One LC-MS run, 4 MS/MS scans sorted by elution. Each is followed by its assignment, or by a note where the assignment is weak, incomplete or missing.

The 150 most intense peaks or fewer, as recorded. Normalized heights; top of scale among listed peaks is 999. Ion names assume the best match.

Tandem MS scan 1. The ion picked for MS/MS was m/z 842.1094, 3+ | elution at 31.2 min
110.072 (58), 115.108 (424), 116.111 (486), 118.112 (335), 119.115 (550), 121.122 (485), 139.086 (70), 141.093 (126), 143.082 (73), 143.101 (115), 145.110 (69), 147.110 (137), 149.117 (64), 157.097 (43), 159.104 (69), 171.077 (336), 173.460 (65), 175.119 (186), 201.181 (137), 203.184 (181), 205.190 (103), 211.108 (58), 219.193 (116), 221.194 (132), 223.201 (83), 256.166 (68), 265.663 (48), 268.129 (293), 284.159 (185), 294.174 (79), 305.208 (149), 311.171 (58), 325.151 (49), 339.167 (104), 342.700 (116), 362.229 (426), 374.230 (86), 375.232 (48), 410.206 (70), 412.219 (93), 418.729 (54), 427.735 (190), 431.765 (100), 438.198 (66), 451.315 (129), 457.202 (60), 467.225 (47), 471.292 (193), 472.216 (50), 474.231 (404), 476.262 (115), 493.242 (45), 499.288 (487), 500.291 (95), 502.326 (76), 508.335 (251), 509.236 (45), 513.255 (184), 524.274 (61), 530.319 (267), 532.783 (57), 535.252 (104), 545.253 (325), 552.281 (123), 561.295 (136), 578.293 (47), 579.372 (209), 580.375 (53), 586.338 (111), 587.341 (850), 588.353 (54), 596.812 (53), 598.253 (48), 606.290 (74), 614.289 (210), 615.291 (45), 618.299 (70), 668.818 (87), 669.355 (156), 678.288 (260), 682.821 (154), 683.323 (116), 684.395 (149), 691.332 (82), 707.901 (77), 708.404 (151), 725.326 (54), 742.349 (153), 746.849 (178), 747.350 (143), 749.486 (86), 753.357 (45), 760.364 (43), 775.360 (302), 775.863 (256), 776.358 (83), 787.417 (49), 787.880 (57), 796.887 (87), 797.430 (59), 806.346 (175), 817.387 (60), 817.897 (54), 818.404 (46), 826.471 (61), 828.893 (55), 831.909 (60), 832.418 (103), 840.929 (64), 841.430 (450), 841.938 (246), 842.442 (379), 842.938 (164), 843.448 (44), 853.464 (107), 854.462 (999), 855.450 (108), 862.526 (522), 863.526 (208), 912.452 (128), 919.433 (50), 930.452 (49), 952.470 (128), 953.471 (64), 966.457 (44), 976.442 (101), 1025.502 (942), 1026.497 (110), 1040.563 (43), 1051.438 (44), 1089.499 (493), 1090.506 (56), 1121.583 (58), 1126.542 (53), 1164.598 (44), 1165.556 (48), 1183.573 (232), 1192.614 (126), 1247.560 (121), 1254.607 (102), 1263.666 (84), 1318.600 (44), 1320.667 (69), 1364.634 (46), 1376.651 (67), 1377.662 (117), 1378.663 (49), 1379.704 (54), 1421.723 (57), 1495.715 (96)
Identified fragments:
451.32 → y1
508.34 → y2
579.37 → y3
749.49 → y5
862.53 → y6
431.77 → y6++
362.23 → b1
499.29 → b2
669.36 → b4
952.47 → b7
618.30 → b10++
1364.63 → b11
682.82 → b11++
746.85 → b12++
775.36 → b13++
831.91 → b14++
471.29 → a2
284.16 → internal GLP[+15.9949]
412.22 → internal QGLP[+15.9949]
110.07 → imm H
305.21 → whole tag
115.11 → tag reporter
116.11 → tag reporter
118.11 → tag reporter
119.12 → tag reporter
121.12 → tag reporter
500.29 → b2 iso1
580.38 → y3 iso1
683.32 → b11++ iso1
747.35 → b12++ iso1
775.86 → b13++ iso1
776.36 → b13++ iso2
832.42 → b14++ iso1
863.53 → y6 iso1
953.47 → b7 iso1
Candidate sequences: {"[+304.2054]-GHP[+15.9949]GP[+15.9949]P[+15.9949]GP[+15.9949]P[+15.9949]GEQGLP[+15.9949]GLAGK[+304.2054]": 0.75, "other": 0.25}

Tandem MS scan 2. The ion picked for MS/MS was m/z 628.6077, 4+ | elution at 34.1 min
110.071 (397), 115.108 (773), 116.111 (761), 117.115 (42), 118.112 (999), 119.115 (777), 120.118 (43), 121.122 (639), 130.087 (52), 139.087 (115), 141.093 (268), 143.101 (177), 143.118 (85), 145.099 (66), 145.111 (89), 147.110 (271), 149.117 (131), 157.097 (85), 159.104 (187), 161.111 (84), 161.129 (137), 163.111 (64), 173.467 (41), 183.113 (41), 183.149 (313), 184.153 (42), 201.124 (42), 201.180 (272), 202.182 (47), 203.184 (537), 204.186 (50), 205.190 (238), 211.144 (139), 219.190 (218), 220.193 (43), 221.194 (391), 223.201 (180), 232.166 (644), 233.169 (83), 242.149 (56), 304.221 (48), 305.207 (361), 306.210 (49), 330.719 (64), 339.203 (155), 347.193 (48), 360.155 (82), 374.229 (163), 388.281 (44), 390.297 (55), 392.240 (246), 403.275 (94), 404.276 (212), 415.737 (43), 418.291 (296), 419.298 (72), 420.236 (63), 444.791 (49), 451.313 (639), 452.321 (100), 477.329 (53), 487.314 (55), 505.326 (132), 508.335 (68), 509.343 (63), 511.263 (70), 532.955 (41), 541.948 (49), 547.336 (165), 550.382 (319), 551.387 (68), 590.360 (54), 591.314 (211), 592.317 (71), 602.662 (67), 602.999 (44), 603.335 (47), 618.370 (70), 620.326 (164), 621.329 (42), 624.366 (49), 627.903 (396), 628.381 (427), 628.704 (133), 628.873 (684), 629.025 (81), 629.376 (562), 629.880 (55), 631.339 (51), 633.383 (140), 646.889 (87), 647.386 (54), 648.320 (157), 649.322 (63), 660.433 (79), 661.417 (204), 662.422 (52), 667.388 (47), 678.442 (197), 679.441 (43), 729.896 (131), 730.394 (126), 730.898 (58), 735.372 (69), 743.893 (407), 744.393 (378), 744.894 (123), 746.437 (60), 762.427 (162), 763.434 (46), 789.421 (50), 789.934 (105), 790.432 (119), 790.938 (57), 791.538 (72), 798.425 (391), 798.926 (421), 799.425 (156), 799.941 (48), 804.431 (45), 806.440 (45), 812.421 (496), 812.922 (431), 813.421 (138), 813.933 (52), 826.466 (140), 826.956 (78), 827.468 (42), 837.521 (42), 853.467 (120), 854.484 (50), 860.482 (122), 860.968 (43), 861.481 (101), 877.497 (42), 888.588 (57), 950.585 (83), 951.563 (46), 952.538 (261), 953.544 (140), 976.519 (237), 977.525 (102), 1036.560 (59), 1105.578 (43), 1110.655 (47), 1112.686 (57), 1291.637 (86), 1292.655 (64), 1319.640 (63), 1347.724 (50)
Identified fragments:
451.31 → y1
550.38 → y2
678.44 → y3
791.54 → y4
888.59 → y5
444.79 → y5++
392.24 → b1
505.33 → b2
633.38 → b3
762.43 → b4
976.52 → b6
1105.58 → b7
631.34 → b8++
743.89 → b10++
812.42 → b11++
541.95 → b11+++
660.43 → y3-H2O
661.42 → y3-NH3
487.31 → b2-H2O
735.37 → b10-NH3++
477.33 → a2
339.20 → internal PLQ
511.26 → internal ERPQ
110.07 → imm H
115.11 → tag reporter
116.11 → tag reporter
117.12 → tag reporter
118.11 → tag reporter
119.12 → tag reporter
120.12 → tag reporter
121.12 → tag reporter
452.32 → y1 iso1
551.39 → y2 iso1
662.42 → y3-NH3 iso1
679.44 → y3 iso1
744.39 → b10++ iso1
744.89 → b10++ iso2
763.43 → b4 iso1
812.92 → b11++ iso1
813.42 → b11++ iso2
977.53 → b6 iso1
Candidate sequences: {"[+304.2054]-SLQEVDERPQHPLQVK[+304.2054]": 0.99}

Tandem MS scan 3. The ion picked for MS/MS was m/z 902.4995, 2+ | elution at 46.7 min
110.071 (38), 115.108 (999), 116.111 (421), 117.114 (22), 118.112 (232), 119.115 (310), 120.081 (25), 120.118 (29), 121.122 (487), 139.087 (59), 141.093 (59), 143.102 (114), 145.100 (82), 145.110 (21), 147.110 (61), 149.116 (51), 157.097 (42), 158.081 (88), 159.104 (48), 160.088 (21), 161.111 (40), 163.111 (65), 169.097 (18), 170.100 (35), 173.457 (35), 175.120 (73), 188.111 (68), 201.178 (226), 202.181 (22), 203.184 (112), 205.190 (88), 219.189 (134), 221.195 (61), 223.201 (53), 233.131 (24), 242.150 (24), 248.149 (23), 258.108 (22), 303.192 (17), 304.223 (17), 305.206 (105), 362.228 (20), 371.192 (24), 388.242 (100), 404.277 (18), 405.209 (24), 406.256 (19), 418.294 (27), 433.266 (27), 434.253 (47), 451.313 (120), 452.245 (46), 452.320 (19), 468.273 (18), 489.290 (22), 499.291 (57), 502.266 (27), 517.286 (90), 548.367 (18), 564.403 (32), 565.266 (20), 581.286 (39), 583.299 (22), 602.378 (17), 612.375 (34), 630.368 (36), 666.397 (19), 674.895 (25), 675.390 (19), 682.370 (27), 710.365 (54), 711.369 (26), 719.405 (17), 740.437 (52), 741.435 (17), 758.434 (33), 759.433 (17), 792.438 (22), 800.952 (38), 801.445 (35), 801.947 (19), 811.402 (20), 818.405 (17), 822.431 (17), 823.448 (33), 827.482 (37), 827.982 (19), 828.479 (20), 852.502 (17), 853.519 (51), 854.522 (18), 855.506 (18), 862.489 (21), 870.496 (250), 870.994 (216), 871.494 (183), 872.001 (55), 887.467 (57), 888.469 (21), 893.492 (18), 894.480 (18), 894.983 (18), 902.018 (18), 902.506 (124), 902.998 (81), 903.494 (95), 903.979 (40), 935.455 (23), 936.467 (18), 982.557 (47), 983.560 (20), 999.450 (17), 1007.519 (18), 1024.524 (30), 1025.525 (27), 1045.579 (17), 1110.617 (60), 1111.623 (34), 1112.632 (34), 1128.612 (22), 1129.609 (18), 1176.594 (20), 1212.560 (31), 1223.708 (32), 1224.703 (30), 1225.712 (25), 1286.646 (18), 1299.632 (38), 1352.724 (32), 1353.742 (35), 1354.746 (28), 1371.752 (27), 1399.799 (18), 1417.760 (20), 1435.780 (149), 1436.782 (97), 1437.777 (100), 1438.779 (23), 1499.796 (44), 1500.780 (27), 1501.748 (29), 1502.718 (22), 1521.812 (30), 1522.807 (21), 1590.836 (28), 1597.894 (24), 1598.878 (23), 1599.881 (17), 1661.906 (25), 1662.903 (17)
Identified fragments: no assignments
Candidate sequences: no confident match

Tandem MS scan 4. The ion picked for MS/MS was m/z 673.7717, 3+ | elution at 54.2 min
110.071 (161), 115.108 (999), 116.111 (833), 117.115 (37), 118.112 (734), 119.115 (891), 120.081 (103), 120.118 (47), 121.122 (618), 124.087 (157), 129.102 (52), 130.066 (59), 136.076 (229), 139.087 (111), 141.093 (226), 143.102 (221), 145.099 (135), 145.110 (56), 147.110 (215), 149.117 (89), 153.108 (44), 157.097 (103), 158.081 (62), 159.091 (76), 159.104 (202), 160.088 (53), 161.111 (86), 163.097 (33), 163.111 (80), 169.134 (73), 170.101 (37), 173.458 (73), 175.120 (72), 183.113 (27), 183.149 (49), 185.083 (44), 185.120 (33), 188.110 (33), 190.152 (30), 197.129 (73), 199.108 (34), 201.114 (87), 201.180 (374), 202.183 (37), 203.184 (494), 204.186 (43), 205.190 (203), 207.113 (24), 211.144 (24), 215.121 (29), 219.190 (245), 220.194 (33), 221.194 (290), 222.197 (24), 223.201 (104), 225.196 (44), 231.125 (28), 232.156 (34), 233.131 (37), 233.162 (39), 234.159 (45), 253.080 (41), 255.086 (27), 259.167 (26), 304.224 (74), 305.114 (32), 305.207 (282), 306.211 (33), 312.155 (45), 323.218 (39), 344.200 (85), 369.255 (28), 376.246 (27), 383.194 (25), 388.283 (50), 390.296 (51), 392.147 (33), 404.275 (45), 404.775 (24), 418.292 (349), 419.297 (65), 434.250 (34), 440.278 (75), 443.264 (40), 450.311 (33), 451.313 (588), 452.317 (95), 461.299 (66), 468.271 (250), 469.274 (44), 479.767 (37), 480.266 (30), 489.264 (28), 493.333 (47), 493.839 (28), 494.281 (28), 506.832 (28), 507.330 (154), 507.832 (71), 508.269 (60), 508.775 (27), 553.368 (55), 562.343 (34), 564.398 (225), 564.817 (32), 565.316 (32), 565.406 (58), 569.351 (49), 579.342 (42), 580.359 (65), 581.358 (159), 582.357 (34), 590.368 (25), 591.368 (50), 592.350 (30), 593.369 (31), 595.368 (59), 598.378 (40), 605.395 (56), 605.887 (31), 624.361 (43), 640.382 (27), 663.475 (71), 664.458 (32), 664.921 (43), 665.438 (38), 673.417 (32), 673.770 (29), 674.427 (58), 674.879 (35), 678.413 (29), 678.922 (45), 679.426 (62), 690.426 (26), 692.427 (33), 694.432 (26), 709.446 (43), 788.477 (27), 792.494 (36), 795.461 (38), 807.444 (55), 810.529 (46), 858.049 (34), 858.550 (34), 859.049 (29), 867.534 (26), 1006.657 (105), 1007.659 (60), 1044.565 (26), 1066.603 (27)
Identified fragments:
451.31 → y1
564.40 → y2
663.48 → y3
810.53 → y4
1006.66 → y6
418.29 → b1
581.36 → b2
507.33 → b3++
605.40 → b5++
678.92 → b6++
390.30 → a1
553.37 → a2
673.77 → prec+++
443.26 → internal PVFV
136.08 → imm Y
115.11 → tag reporter
116.11 → tag reporter
117.12 → tag reporter
118.11 → tag reporter
119.12 → tag reporter
120.12 → tag reporter
121.12 → tag reporter
419.30 → b1 iso1
452.32 → y1 iso1
507.83 → b3++ iso1
565.41 → y2 iso1
582.36 → b2 iso1
679.43 → b6++ iso1
1007.66 → y6 iso1
Candidate sequences: {"[+304.2054]-LYK[+304.2054]PVFVLK[+304.2054]": 0.99}

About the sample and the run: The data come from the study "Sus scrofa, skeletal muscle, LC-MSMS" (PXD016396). Sample organism: Sus scrofa domesticus. Conditions of this sample: run type: fraction series; strain: Duroc x Landrace x Large White crossbred; material: longissimus dorsi skeletal muscle; multiplexed diets: control (1.31% lysine), lysine deficiency (0.83% lysine), lysine rescue, pooled reference; fraction: 12. The sample was digested using trypsin. MS/MS on Orbitrap Fusion, fragmentation by HCD.